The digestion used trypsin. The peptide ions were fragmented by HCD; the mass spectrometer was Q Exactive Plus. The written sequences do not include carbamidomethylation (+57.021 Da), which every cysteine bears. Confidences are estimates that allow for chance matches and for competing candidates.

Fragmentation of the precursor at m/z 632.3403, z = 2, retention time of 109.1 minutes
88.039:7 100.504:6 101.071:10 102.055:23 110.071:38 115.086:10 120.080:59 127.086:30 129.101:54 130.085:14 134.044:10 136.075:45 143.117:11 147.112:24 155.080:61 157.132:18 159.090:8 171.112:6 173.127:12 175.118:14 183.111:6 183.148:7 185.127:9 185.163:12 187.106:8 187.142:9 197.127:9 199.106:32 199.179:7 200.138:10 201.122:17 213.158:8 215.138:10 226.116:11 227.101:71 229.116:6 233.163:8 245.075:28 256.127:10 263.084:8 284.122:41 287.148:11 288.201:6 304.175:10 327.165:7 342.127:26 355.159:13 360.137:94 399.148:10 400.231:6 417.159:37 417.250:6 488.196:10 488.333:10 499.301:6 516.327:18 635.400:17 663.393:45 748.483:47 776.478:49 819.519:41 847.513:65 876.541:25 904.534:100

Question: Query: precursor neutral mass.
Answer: It comes to 1262.666 Da, via (m/z − 1.00728) × 2.

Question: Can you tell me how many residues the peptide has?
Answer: Residues: 11.

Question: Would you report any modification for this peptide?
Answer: Yes; deamidation on N11.

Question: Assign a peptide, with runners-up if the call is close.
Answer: FRLVFIAGPEN[Deamidated]
Probability correct: 0.99

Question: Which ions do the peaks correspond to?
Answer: imm(E) = 102.055, imm(F) = 120.080, GP-CO internal = 127.086, y1 = 134.044, GP internal = 155.080, IA-CO internal = 157.132, IA internal = 185.127, LV-CO internal = 185.163, PE-CO internal = 199.106, LV internal = 213.158, AGP internal = 226.116, PE internal = 227.101, y2-H2O = 245.075, y2 = 263.084, GPE internal = 284.122, b2-NH3 = 287.148, b2 = 304.175, y3-H2O = 342.127, AGPE internal = 355.159, y3 = 360.137, y4-H2O = 399.148, b3-NH3 = 400.231, y4 = 417.159, y5 = 488.196, a4 = 488.333, b4-NH3 = 499.301, b4 = 516.327, a5 = 635.400, b5 = 663.393, a6 = 748.483, b6 = 776.478, a7 = 819.519, b7 = 847.513, a8 = 876.541, b8 = 904.534

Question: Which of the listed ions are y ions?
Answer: y1, y2, y3, y4 and y5.

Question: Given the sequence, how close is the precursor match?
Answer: The error is +0.1 ppm relative to the theoretical m/z of 632.3402.